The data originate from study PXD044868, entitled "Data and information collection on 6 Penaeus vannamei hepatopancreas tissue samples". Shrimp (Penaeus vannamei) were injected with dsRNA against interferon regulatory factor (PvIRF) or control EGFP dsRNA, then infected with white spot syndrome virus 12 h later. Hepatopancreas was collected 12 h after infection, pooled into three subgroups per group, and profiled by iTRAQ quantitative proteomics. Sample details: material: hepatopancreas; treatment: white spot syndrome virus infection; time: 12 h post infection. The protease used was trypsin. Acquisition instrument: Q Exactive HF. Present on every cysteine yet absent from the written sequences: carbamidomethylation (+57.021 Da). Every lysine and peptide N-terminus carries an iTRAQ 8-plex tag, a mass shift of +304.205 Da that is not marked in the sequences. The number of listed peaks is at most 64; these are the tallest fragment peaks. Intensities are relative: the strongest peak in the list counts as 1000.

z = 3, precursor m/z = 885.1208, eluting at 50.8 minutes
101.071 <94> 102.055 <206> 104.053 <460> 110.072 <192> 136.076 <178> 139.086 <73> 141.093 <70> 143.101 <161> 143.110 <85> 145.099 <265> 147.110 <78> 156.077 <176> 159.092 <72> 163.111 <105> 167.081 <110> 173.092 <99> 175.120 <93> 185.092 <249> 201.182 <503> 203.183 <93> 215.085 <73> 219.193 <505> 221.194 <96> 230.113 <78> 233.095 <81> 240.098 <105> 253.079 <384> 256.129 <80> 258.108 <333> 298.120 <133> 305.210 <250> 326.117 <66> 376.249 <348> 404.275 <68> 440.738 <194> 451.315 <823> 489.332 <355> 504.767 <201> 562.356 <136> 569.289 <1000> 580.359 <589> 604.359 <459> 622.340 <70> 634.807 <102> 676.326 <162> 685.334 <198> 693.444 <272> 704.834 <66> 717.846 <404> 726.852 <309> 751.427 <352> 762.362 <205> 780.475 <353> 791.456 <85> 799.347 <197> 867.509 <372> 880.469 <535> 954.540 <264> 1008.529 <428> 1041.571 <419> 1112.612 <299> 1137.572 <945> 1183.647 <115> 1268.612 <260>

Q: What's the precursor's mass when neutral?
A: It comes to 2652.341 Da, via (m/z − 1.00728) × 3.

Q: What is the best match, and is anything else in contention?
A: ALDFEQEMTTAASSSSLEK 0.99

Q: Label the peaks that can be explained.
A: 101.071 [imm. Q], 102.055 [imm. E], 104.053 [imm. M], 173.092 [int(TA)], 215.085 [int(MT-H2O)], 230.113 [int(AAS)], 233.095 [int(MT)], 240.098 [int(EQ-H2O)], 258.108 [int(EQ)], 305.210 [cleaved tag], 376.249 [b1], 451.315 [y1], 489.332 [b2], 580.359 [y2], 604.359 [b3], 693.444 [y3], 751.427 [b4], 780.475 [y4], 867.509 [y5], 880.469 [b5], 954.540 [y6], 1008.529 [b6], 1041.571 [y7], 1112.612 [y8], 1137.572 [b7], 1183.647 [y9], 1268.612 [b8]

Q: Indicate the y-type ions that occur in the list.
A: y1, y2, y3, y4, y5, y6, y7, y8 and y9.

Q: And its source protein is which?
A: Tyrosine decarboxylase (A0A8F6U9R9), residues 624 to 642 (other genes whose proteins hold it: 5).

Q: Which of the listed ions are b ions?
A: b1, b2, b3, b4, b5, b6, b7 and b8.